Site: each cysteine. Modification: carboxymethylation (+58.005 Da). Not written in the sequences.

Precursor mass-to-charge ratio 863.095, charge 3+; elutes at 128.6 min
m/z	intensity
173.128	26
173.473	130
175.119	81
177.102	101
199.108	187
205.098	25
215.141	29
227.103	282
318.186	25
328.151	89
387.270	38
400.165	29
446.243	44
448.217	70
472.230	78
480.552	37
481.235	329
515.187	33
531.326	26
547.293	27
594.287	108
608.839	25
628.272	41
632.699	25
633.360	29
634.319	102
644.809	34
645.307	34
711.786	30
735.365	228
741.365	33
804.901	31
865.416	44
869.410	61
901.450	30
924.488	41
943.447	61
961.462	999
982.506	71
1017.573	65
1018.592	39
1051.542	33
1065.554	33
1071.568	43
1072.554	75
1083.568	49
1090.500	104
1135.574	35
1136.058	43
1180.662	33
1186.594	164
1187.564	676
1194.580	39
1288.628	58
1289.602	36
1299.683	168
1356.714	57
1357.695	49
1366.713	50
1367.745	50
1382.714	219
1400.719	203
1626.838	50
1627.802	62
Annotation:
y1: 175.119
y4: 448.217
y5: 547.293
y6: 634.319
y7: 735.365
y9: 961.462
y9(2+): 481.235
y10: 1090.500
y11: 1187.564
y11(2+): 594.287
y12(2+): 644.809
b2: 205.098
b3: 318.186
b5: 446.243
b9: 924.488
b10: 1071.568
b11: 1186.594
b12: 1299.683
b13: 1400.719
b15: 1626.838
y9-H2O: 943.447
y9-H2O(2+): 472.230
b13-H2O: 1382.714
b15-H2O(2+): 804.901
a2: 177.102
int TP: 199.108
int IT: 215.141
int PE: 227.103
int TPE: 328.151
int DHF: 400.165
y12(2+) isotope: 645.307
Peptide call: GFLGALLDHFDITPEPETSVTGDR
Assignment confidence: secure
Modifications: none; Chemical formula: C115H175N29O39; Monoisotopic mass: 2586.2602 Da; Intensity explained: 76%; Bonds covered: 15 of 23; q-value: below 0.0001; Precursor neutral mass: 2586.263 Da

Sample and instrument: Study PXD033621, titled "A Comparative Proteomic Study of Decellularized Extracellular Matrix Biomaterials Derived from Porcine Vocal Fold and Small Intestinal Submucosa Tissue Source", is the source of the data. The material is from Sus scrofa. Protease used: trypsin. Spectra from Orbitrap Fusion.